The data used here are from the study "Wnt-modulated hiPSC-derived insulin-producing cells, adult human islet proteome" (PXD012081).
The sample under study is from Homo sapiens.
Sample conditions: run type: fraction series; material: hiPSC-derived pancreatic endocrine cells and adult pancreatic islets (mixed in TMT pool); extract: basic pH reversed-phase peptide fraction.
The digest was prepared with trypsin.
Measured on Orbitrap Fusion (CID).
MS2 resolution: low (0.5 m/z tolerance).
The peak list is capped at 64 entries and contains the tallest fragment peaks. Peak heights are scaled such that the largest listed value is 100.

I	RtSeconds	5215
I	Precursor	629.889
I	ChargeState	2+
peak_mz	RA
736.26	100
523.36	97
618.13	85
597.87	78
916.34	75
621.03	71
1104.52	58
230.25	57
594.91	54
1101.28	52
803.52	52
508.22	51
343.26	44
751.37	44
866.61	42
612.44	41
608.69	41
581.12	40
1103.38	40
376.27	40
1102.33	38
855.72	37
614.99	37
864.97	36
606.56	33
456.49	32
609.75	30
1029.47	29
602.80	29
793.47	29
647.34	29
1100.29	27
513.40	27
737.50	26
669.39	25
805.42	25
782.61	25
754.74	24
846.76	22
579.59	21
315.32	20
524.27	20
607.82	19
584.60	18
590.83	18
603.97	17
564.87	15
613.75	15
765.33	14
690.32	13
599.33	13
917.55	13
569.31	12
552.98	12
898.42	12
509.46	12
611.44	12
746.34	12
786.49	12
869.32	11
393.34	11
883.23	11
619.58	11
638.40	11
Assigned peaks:
y7	647.34
y8	746.34
y9	803.52
y10	916.34
b1	343.26
b2	456.49
b3	513.40
b4	612.44
b5	669.39
b6	782.61
y9-NH3	786.49
y10-H2O	898.42
a1	315.32
precursor-H2O++	621.03
Match: [TMT6plex]-ILGVGISTGGR [99%]
Modified residues: a TMT 6/10/11-plex tag on the N-terminus
Bonds covered: 6 of 10
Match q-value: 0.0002
Observed mass: 1257.763 Da
Order not shown by the fragments: S7-R11